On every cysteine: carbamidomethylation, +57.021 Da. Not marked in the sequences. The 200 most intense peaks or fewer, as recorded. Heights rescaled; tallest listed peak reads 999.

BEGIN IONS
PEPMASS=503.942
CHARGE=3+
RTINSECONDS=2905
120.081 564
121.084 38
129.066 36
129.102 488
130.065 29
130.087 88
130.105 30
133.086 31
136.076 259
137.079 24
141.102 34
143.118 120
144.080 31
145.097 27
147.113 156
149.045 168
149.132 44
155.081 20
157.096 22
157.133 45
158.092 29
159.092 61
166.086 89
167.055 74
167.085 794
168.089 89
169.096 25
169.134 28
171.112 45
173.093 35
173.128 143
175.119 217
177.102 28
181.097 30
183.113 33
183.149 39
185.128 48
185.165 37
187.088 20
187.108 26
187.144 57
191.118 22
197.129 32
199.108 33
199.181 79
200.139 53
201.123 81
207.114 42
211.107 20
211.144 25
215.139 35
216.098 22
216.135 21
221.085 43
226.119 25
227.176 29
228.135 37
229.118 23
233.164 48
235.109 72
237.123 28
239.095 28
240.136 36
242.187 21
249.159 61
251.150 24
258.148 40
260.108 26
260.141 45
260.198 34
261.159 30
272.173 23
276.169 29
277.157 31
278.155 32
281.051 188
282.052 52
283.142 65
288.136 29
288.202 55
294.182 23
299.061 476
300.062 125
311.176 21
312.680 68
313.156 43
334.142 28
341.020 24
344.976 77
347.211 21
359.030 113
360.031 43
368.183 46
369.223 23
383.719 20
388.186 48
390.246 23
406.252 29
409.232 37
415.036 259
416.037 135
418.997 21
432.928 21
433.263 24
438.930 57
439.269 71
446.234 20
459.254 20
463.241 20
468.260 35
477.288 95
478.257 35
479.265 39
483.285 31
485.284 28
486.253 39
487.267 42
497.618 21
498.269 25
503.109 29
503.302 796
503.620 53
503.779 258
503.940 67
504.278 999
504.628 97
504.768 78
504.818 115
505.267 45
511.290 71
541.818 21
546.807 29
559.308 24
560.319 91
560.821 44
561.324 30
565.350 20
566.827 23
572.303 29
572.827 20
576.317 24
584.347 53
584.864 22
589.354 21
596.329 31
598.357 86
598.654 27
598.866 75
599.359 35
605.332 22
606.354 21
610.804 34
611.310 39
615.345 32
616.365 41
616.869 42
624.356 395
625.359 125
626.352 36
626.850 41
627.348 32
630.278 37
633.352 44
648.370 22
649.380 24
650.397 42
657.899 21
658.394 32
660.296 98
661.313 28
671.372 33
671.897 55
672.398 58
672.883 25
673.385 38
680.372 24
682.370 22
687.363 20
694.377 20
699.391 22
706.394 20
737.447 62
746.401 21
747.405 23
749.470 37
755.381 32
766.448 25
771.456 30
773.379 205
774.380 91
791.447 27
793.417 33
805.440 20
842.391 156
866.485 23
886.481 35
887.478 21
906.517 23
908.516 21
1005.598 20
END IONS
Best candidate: DFKPGDLIFAKMK, 99%
Modified residues: none; Chemical formula: C71H112N16O18S; Calculated monoisotopic mass: 1508.8061 Da; Share of listed intensity explained: 22%; Species: Homo sapiens; Neutral mass: 1508.804 Da; Order taken from the database: D1-K3, P4-G5
Ion assignments:
120.081 immonium F
121.084 immonium F M+1
129.102 y1-H2O
130.087 y1-NH3
130.105 y1-H2O M+1
147.113 y1
235.109 a2
278.155 y2
312.680 y5²⁺
347.211 internal-FAK
369.223 y6²⁺
406.252 y3
477.288 y4
483.285 y8²⁺
498.269 parent-NH3³⁺
560.319 y10²⁺
560.821 y10²⁺ M+1
561.324 y10²⁺ M+2
624.356 y5
625.359 y5 M+1
660.296 b6
682.370 b12²⁺
737.447 y6
755.381 b7-H2O
773.379 b7
774.380 b7 M+1
886.481 b8
887.478 b8 M+1

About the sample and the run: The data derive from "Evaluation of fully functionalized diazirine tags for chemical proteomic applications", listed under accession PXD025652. The sample comes from Homo sapiens. Protease: trypsin. Spectra from Orbitrap Fusion Lumos, fragmentation method HCD.